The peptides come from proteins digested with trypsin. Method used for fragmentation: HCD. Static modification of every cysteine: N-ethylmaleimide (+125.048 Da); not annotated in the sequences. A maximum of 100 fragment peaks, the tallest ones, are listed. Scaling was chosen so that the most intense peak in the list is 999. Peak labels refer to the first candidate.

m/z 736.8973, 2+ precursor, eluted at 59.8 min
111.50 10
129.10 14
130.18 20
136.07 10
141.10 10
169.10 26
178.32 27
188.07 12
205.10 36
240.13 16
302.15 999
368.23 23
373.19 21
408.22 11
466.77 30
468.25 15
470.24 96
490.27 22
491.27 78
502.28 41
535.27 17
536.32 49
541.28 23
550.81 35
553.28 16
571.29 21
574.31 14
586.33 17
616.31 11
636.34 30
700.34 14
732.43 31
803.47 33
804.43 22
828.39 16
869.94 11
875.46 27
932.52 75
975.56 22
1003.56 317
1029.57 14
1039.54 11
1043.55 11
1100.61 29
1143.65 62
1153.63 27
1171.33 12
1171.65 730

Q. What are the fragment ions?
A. 205.10 = y1 +W; 302.15 = y2 +P; 373.19 = y3 +A; 470.24 = y4 +P; 541.28 = y5 +A; 368.23 = b4; 536.32 = b6 +PA; 732.43 = b8 +PV; 803.47 = b9 +A; 932.52 = b10 +E; 466.77 = b10++; 1003.56 = b11 +A; 502.28 = b11++; 1100.61 = b12 +P; 550.81 = b12++; 1171.65 = b13 +A; 586.33 = b13++; 1153.63 = b13-H2O; 975.56 = a11; 1143.65 = a13; 141.10 = int. PA-CO; 169.10 = int. PA; 240.13 = int. PAA; 408.22 = int. PAAPA; 468.25 = int. PVAEA

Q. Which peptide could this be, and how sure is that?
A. KPAAPAPVAEAPAPW - high, 99%